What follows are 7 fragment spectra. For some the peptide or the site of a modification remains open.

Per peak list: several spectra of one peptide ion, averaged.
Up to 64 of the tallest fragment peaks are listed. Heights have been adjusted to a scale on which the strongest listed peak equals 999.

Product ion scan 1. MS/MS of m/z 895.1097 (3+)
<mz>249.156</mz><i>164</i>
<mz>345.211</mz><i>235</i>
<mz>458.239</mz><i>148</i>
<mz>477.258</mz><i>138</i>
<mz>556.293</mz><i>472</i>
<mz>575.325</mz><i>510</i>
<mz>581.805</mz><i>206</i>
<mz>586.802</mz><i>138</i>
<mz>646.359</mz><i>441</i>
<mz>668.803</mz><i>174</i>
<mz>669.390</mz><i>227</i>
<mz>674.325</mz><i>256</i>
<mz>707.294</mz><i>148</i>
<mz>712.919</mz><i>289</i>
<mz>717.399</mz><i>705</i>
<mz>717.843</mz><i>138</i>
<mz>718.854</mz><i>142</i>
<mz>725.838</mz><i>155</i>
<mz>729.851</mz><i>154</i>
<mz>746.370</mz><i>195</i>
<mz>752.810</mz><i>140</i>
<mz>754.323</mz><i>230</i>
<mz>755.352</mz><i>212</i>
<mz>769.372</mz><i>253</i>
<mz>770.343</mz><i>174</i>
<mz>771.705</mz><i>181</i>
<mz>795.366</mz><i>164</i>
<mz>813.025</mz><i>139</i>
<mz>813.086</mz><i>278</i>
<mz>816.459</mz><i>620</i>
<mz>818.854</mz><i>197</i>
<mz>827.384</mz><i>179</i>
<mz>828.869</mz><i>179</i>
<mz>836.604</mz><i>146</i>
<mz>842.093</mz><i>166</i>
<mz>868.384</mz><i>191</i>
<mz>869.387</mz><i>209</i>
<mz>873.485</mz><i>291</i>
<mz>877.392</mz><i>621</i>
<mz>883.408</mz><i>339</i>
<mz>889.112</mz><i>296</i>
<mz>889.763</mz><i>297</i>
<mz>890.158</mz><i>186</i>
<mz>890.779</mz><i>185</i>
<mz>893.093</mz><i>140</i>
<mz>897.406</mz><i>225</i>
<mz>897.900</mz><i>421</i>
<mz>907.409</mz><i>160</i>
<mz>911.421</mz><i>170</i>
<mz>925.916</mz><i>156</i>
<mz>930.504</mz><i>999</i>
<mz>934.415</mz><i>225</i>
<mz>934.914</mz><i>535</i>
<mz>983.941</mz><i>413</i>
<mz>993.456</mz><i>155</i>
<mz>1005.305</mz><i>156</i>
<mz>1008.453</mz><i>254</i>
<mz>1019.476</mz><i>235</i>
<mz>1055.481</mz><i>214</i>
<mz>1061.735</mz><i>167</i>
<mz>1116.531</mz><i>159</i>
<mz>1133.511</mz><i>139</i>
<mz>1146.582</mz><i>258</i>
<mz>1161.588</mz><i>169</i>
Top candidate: KGDGVVLFNFGDSNSDTGGVAAVMGIR [0.99]
Modified residues: none | Chemical formula: C115H183N33O39S | Backbone bonds with an ion: 15 of 26
Fragment assignments: 345.211 (y3) | 556.293 (b6) | 575.325 (y5) | 646.359 (y6) | 668.803 (b13(2+)) | 669.390 (b7) | 674.325 (y14(2+)) | 717.399 (y7) | 717.843 (y15(2+)) | 725.838 (b14(2+)) | 769.372 (b15(2+)) | 795.366 (y17-NH3(2+)) | 816.459 (b8) | 868.384 (b17-H2O(2+)) | 873.485 (y9) | 877.392 (b17(2+)) | 889.112 (precursor-H2O(3+)) | 897.406 (b18-NH3(2+)) | 897.900 (b18-NH3(2+) M+1) | 925.916 (b19-NH3(2+)) | 930.504 (b9) | 934.415 (b19(2+)) | 983.941 (b20(2+)) | 1019.476 (b21(2+)) | 1055.481 (y21-H2O(2+)) | 1146.582 (y12)

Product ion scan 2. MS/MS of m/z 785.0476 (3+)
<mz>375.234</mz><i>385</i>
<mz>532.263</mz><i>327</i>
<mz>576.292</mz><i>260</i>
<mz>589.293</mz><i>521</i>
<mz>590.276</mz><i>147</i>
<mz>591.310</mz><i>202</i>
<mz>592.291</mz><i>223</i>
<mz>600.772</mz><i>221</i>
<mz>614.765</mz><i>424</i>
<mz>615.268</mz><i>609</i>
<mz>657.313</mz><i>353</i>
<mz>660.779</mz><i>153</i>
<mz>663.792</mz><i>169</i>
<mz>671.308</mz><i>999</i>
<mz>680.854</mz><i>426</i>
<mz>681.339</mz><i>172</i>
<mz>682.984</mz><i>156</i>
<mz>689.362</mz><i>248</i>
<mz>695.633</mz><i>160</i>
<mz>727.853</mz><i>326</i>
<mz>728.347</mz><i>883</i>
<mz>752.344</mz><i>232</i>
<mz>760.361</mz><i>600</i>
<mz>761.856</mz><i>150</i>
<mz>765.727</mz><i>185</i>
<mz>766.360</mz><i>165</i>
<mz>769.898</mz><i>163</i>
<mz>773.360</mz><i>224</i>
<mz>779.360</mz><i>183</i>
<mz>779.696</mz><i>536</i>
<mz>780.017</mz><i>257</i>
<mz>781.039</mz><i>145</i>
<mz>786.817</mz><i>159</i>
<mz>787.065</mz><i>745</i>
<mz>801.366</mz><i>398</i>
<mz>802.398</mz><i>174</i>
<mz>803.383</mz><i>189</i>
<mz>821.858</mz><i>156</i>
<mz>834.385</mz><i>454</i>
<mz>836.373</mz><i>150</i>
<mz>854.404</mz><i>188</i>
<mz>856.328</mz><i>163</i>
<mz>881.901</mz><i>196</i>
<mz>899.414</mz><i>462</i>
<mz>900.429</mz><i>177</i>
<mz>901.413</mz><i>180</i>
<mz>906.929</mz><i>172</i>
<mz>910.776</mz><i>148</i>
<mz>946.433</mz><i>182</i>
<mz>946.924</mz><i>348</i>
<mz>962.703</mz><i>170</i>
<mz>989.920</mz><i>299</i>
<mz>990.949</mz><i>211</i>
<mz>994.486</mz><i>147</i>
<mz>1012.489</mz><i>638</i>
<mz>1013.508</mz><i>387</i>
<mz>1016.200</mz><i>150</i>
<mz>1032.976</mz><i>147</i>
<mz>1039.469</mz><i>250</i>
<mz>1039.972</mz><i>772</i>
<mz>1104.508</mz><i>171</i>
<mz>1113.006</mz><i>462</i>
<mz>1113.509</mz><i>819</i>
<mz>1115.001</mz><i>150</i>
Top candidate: KFVSEQDC(cam)PHLLFYGPSGSGK [0.99]
Modified residues: carbamidomethylation on C8 | Chemical formula: C106H157N27O32S | Backbone bonds with an ion: 12 of 20
Fragment assignments: 375.234 (b3) | 532.263 (y6) | 589.293 (y7) | 591.310 (b5) | 614.765 (b10(2+)) | 615.268 (b10(2+) M+1) | 671.308 (b11(2+)) | 727.853 (b12(2+)) | 752.344 (y8) | 760.361 (y14(2+)) | 779.360 (precursor-NH3(3+)) | 834.385 (b7) | 881.901 (y16(2+)) | 899.414 (y9) | 900.429 (y9 M+1) | 946.433 (y17(2+)) | 946.924 (y17(2+) M+1) | 989.920 (y18(2+)) | 994.486 (y10-H2O) | 1012.489 (y10) | 1013.508 (y10 M+1) | 1039.469 (y19(2+)) | 1104.508 (y20-NH3(2+)) | 1113.006 (y20(2+)) | 1113.509 (y20(2+) M+1)

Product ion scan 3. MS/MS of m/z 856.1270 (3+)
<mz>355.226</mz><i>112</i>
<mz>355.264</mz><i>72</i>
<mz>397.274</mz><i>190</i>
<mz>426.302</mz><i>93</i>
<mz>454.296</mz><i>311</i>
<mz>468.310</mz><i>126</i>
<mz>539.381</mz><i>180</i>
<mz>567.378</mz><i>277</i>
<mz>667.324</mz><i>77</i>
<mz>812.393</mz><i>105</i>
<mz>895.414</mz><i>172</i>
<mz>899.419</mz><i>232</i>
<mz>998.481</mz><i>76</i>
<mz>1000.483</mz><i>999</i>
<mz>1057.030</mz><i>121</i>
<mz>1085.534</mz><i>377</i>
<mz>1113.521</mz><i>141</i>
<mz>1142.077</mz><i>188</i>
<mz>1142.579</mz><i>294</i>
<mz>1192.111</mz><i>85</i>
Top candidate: LAVLGLPLWFTELDVSSANEHVR [0.90]
Modified residues: none | Chemical formula: C118H184N30O34 | Backbone bonds with an ion: 9 of 22
Fragment assignments: 397.274 (b4) | 426.302 (a5) | 454.296 (b5) | 539.381 (a6) | 567.378 (b6) | 812.393 (y7) | 895.414 (y15(2+)) | 899.419 (y8) | 998.481 (y9) | 1000.483 (y17(2+)) | 1057.030 (y18(2+)) | 1085.534 (y19(2+)) | 1113.521 (y10) | 1142.077 (y20(2+)) | 1142.579 (y20(2+) M+1)

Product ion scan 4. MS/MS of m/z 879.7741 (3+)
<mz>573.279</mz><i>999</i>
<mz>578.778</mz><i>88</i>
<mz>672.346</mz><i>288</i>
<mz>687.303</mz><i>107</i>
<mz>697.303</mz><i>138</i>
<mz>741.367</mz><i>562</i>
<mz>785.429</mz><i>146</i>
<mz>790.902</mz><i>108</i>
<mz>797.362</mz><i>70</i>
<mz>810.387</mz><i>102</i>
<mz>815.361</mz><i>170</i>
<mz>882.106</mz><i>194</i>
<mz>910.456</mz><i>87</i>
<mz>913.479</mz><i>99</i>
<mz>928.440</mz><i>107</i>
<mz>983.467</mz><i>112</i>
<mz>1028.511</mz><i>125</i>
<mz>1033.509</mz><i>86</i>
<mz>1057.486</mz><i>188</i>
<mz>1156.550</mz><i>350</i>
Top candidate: GVLNDGMGALEVPINEDQLVPAEEK [0.90]
Modified residues: none | Chemical formula: C113H185N29O41S | Backbone bonds with an ion: 10 of 24
Fragment assignments: 573.279 (y5) | 672.346 (y6) | 687.303 (b7) | 697.303 (internal PINEDQ) | 741.367 (y13(2+)) | 785.429 (y7) | 790.902 (y14(2+)) | 815.361 (b9) | 913.479 (y8) | 928.440 (b10) | 1028.511 (y9) | 1057.486 (b11) | 1156.550 (b12)

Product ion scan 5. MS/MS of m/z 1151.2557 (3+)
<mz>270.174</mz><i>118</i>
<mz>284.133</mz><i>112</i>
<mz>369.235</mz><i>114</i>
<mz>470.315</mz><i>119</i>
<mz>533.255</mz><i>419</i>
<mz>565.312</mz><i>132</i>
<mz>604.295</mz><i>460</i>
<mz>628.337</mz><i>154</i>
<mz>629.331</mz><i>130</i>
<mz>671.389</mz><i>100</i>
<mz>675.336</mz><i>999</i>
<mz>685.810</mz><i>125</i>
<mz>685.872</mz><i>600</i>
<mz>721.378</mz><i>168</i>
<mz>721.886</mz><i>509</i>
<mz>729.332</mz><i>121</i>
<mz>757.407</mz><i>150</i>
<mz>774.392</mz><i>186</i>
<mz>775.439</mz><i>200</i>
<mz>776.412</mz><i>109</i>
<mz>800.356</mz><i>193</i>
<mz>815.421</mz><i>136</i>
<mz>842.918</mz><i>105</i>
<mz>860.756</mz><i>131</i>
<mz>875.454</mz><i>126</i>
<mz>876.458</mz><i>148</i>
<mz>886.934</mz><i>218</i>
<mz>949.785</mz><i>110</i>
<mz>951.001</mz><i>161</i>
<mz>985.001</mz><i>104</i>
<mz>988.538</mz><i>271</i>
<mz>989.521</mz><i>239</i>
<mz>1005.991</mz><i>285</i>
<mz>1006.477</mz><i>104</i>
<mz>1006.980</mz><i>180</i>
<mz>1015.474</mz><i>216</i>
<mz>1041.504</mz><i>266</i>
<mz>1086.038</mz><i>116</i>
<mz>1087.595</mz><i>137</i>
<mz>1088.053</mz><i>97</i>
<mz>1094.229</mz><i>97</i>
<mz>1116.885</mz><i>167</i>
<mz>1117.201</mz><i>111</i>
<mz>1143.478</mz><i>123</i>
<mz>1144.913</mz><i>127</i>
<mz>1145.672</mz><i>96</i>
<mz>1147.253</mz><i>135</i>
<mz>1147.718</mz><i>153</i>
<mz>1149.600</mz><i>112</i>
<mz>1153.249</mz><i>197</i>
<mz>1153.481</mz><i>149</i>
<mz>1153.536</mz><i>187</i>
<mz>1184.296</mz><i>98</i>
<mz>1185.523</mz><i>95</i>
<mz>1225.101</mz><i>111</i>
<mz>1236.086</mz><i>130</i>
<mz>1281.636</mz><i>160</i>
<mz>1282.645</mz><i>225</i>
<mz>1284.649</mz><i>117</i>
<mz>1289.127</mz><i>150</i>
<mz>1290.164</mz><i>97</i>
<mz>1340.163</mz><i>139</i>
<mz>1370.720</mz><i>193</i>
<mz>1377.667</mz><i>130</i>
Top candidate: GVLVVC(cam)AGGNSGPLPSTLSN(deam)EAPWVLTVAAGSVDR [0.55]; or GVLVVC(cam)AGGN(deam)SGPLPSTLSNEAPWVLTVAAGSVDR [0.35]
Positional isomers that this scan does not fully resolve.
Fragment assignments under the best match: 270.174 (b3) | 284.133 (internal PW) | 369.235 (b4) | 533.255 (y5) | 604.295 (y6) | 628.337 (b6) | 629.331 (b6 M+1) | 675.336 (y7) | 685.872 (y13(2+)) | 721.378 (y14(2+)) | 774.392 (y8) | 875.454 (y9) | 886.934 (y17(2+)) | 985.001 (y19-H2O(2+)) | 988.538 (y10) | 1086.038 (y21(2+)) | 1087.595 (y11) | 1281.636 (b14) | 1282.645 (b14 M+1) | 1340.163 (y27-NH3(2+)) | 1370.720 (y13)

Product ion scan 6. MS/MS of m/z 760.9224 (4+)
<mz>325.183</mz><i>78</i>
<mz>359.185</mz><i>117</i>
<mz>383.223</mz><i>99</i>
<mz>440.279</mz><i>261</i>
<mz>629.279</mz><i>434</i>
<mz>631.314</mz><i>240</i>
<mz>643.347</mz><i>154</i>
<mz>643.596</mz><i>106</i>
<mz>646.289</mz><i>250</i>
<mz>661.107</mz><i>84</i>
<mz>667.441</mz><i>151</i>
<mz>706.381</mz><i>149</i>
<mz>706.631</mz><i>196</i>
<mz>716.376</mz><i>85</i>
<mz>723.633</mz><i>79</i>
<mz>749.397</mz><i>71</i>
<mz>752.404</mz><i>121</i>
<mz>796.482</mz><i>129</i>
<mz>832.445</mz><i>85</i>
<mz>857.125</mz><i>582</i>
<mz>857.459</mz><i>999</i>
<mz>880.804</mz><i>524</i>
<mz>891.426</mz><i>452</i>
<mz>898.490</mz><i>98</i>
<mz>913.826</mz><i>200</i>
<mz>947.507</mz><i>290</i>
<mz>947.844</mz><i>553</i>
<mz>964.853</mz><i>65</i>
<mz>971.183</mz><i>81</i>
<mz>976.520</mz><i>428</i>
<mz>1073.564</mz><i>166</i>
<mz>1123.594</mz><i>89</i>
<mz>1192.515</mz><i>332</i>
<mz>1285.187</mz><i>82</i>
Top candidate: ISTVAPNLVHVDEREPSTISVEVKPPVK [0.90]
Modified residues: none | Chemical formula: C135H226N36O43 | Backbone bonds with an ion: 8 of 27
Fragment assignments: 325.183 (internal PNL) | 359.185 (internal STVA) | 383.223 (b4-H2O) | 440.279 (y4) | 667.441 (y6) | 796.482 (y7) | 857.125 (y23(3+)) | 857.459 (y23(3+) M+1) | 880.804 (y24(3+)) | 913.826 (y25(3+)) | 947.507 (y26(3+)) | 947.844 (y26(3+) M+1) | 976.520 (y27(3+)) | 1285.187 (y23(2+))

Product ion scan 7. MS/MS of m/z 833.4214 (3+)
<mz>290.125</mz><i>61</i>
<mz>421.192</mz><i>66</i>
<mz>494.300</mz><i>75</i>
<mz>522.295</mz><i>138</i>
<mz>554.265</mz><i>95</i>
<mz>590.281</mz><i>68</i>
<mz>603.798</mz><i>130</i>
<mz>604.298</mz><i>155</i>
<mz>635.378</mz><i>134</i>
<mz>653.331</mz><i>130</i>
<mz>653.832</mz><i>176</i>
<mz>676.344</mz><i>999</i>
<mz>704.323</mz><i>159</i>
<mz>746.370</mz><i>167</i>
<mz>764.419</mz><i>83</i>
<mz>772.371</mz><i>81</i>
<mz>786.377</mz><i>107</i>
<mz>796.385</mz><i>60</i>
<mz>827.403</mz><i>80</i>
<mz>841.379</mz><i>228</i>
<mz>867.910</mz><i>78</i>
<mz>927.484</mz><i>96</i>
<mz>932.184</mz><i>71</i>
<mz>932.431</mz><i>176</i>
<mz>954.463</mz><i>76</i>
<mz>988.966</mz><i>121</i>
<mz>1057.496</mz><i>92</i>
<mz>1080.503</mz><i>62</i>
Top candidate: LASLHIEYPMLFELHNDATQR [0.90]
Modified residues: none | Chemical formula: C112H172N30O33S | Backbone bonds with an ion: 9 of 20
Fragment assignments: 421.192 (y7(2+)) | 494.300 (a5) | 522.295 (b5) | 590.281 (y5) | 635.378 (b6) | 704.323 (y6) | 764.419 (b7) | 786.377 (y13(2+)) | 827.403 (precursor-H2O(3+)) | 841.379 (y7) | 867.910 (y14(2+)) | 927.484 (b8) | 932.431 (y15(2+)) | 954.463 (y8) | 988.966 (y16(2+)) | 1057.496 (y17(2+))

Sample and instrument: The analysed material came from Zea mays. Acquired with CID fragmentation.